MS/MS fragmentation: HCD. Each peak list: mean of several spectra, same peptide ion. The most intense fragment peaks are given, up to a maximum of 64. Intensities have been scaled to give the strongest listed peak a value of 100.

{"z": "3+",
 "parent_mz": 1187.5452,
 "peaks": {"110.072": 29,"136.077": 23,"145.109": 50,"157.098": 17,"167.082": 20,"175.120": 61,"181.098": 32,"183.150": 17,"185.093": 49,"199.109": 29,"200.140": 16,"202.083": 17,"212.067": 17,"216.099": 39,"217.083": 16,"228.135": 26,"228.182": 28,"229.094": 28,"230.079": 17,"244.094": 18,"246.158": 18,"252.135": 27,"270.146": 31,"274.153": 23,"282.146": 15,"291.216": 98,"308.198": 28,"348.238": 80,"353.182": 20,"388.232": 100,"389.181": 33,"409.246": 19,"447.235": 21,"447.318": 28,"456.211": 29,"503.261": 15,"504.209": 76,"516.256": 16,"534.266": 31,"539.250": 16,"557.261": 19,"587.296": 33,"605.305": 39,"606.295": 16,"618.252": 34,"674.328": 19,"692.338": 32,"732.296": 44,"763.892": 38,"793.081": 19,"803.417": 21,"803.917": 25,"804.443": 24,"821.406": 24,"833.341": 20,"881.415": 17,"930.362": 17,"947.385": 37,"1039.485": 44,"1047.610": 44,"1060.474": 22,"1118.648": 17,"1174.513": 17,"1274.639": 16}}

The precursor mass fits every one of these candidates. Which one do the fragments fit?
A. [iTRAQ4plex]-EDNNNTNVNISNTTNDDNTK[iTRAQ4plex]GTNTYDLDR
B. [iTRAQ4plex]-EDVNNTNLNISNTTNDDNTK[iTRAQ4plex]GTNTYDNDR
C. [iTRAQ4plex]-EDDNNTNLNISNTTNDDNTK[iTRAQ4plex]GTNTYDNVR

C, namely [iTRAQ4plex]-EDDNNTNLNISNTTNDDNTK[iTRAQ4plex]GTNTYDNVR.

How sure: near certain
Assignments:
  175.120 y1
  388.232 y3
  503.261 y4
  252.135 y4^2
  881.415 y7
  1039.485 y9
  763.892 y12^2
  821.406 y13^2
  274.153 b1
  389.181 b2
  504.209 b3
  618.252 b4
  732.296 b5
  833.341 b6
  947.385 b7
  1060.474 b8
  1174.513 b9
  930.362 b7-17
  246.158 a1
  136.077 Imm-Y
  145.109 tag ion